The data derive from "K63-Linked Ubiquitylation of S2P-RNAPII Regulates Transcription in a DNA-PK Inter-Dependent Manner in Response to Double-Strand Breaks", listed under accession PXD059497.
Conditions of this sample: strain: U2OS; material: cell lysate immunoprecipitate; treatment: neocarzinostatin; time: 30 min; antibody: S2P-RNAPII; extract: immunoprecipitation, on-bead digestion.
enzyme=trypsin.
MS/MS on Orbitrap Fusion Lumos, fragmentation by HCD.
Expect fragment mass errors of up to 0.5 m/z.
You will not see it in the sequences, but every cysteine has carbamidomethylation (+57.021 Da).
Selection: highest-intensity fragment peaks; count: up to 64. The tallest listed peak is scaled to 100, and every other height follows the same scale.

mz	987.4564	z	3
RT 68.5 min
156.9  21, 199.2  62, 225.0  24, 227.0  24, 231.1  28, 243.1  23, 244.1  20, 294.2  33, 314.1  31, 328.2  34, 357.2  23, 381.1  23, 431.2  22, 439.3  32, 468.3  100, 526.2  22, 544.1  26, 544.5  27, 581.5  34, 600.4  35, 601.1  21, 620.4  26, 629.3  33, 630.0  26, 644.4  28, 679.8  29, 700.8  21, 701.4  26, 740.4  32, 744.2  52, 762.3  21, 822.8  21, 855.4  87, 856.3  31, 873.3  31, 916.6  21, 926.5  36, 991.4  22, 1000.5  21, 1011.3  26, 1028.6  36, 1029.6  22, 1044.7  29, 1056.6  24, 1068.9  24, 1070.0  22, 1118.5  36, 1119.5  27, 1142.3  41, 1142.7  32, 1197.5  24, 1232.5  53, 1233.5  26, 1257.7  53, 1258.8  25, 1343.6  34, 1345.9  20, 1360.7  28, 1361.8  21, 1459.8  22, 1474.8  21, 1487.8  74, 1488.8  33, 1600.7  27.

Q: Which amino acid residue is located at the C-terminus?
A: Lysine (K)

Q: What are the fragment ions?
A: a2 199.2, b2 227.0, y2 294.2, a3 314.1, y3 381.1, y4 468.3, y5 581.5, b11 2+ 629.3, b12 2+ 679.8, b6 740.4, y6 or b13 2+ 744.2, b7 855.4, b7 iso1 856.3, y7 873.3, b8 926.5, b18 2+ or y18-H2O 2+ 1044.7, y9 1118.5, y9 iso1 1119.5, b10 1142.3, y10 1232.5, y10 iso1 1233.5, b11 1257.7, b11 iso1 1258.8, y11 1360.7, y11 iso1 1361.8, b13 1487.8, b13 iso1 1488.8, b14 1600.7

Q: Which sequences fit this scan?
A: LLDRNQDATDDTELQNMNEYLSSFK, almost certain

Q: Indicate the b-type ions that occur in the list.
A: b2, b6, b7, b8, b10, b11, b12, b13 and b14.

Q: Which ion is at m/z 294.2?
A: m/z 294.2 represents y2, namely the last 2 residues (FK), charge 1+.

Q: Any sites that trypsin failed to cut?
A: The count is 1, after R4.

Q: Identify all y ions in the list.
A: y2, y3, y4, y5, y7, y9, y10 and y11.